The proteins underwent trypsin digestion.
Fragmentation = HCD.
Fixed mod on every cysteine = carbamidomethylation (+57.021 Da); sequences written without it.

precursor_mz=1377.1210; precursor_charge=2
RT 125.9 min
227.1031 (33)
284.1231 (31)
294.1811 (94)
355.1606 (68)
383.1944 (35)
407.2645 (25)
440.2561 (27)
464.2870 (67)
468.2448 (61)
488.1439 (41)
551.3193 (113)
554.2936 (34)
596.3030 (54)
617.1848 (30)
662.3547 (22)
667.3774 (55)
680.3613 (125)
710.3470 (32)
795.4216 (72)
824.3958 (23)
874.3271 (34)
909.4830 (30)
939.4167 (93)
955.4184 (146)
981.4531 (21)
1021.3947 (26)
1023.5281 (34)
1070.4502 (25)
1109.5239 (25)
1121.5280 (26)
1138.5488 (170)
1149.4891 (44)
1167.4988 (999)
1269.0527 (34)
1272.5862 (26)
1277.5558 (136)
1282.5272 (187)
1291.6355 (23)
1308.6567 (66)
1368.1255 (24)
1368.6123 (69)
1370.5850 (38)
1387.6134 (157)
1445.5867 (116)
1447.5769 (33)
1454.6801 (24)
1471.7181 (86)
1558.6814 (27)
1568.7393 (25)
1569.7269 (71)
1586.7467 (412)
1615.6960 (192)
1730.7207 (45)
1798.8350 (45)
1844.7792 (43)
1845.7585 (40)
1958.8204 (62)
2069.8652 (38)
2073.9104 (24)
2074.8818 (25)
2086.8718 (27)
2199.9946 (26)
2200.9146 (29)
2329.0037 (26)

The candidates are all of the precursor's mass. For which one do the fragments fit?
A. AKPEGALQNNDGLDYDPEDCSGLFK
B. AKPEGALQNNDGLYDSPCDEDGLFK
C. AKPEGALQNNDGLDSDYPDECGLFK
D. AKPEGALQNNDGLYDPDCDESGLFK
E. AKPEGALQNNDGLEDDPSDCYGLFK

(D)

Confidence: 0.99
Assignments: 227.1031 [internal-PE]; 284.1231 [internal-PEG]; 294.1811 [y2]; 355.1606 [internal-PEGA]; 407.2645 [y3]; 464.2870 [y4]; 468.2448 [internal-PEGAL]; 488.1439 [internal-DPDC]; 551.3193 [y5]; 554.2936 [b6]; 596.3030 [internal-PEGALQ]; 617.1848 [internal-PDCDE]; 662.3547 [y6-H2O]; 667.3774 [b7]; 680.3613 [y6]; 909.4830 [b9]; 955.4184 [y8]; 1023.5281 [b10]; 1070.4502 [y9]; 1121.5280 [b11-NH3]; 1138.5488 [b11]; 1149.4891 [y10-H2O]; 1167.4988 [y10]; 1269.0527 [y23-NH3 2+]; 1277.5558 [y23 2+]; 1282.5272 [y11]; 1291.6355 [b13-NH3]; 1308.6567 [b13]; 1368.1255 [parent-H2O 2+]; 1368.6123 [parent-NH3 2+]; 1445.5867 [y12]; 1454.6801 [b14-NH3]; 1471.7181 [b14]; 1558.6814 [y13]; 1568.7393 [b15-H2O]; 1569.7269 [b15-NH3]; 1586.7467 [b15]; 1615.6960 [y14]; 1730.7207 [y15]; 1798.8350 [b17]; 1844.7792 [y16]; 2086.8718 [y18]